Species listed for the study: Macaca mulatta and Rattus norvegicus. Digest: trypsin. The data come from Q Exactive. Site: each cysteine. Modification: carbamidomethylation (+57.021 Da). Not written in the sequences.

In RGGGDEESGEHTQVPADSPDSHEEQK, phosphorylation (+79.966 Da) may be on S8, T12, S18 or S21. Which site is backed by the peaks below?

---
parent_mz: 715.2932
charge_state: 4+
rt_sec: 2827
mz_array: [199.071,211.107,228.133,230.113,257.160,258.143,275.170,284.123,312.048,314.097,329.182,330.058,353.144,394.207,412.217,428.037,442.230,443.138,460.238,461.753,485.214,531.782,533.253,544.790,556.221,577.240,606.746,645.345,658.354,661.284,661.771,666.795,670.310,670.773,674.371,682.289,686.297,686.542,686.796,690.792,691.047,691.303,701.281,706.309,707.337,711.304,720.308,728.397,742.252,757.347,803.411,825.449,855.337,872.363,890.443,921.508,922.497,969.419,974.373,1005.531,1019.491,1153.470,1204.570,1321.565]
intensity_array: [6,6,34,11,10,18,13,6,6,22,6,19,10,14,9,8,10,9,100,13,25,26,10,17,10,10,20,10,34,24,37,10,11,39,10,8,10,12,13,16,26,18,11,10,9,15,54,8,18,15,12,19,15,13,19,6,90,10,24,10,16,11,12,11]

Compatible with y8++ at 485.214, y6 at 757.347 and y7 at 872.363: S18. Not compatible: S21. Compatible with b12++ at 606.746, b13++ at 670.773 and b14++ at 720.308: S18. Not compatible: T12. The observation of b13++ at 670.773, b14++ at 720.308 and b10 at 974.373 is consistent with S18 and inconsistent with S8. S18 carries the modification: RGGGDEESGEHTQVPADS[Phospho]PDSHEEQK.

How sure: 99%
Ion assignments:
y2-H2O 257.16
y2-NH3 258.14
y2 275.17
PAD internal 284.12
TQV internal 329.18
y8++ 485.21
y4 533.25
b11++ 556.22
y10-H3PO4++ 577.24
b12++ 606.75
y12-H3PO4++ 661.28
b13-H2O++ 661.77
y5 670.31
b13++ 670.77
precursor-H3PO4++++ 690.79
precursor-H3PO4++++ isotope 691.05
precursor-H3PO4++++ 2nd isotope 691.30
b7 701.28
b14-H2O++ 711.30
b14++ 720.31
y6 757.35
y7-NH3 855.34
y7 872.36
y8 969.42
b10 974.37
y10-H3PO4 1153.47
y12-H3PO4 1321.57